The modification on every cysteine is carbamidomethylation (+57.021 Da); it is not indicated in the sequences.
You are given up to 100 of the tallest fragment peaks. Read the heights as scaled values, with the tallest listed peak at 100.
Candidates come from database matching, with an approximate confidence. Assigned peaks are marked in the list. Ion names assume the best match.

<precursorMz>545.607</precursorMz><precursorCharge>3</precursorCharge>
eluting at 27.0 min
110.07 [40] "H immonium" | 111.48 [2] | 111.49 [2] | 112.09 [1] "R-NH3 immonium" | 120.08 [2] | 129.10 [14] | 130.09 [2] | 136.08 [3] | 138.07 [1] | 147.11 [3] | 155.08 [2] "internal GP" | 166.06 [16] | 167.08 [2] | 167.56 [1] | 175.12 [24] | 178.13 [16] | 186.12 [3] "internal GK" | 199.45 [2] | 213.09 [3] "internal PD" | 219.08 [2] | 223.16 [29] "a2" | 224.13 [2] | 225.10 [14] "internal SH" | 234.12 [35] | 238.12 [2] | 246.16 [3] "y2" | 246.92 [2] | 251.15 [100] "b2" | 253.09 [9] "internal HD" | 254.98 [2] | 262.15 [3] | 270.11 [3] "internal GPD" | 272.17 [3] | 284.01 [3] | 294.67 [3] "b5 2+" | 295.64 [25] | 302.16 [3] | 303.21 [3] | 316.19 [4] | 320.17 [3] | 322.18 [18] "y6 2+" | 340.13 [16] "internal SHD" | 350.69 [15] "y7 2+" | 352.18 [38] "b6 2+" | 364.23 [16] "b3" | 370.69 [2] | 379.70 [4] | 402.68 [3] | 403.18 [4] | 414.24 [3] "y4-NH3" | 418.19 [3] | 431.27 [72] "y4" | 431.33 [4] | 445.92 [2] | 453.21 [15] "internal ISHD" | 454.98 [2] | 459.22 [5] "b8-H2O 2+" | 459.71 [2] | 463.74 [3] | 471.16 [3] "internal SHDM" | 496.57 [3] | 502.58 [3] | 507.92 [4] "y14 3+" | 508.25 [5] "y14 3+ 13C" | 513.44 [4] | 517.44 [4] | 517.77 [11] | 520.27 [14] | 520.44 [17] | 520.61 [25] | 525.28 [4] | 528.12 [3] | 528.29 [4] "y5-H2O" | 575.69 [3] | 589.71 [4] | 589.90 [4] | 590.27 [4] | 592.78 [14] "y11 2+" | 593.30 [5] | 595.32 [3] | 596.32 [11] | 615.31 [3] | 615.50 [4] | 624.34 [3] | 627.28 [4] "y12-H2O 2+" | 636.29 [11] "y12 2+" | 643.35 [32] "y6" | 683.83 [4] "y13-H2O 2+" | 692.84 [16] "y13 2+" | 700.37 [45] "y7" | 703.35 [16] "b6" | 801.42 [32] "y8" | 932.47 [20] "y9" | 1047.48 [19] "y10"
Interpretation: LHISHDMTGPDGKRA 99%
Calculated mass: 1633.7995 Da | Share of listed intensity explained: 65% | Bond coverage: 11 of 14 | From protein: Homeobox protein Hox-B5 (HOXB5, P09067) | Protein positions: 183-197 | Neutral mass: 1633.799 Da

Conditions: The biological source of the sample is Homo sapiens. The peptide ions were fragmented by HCD.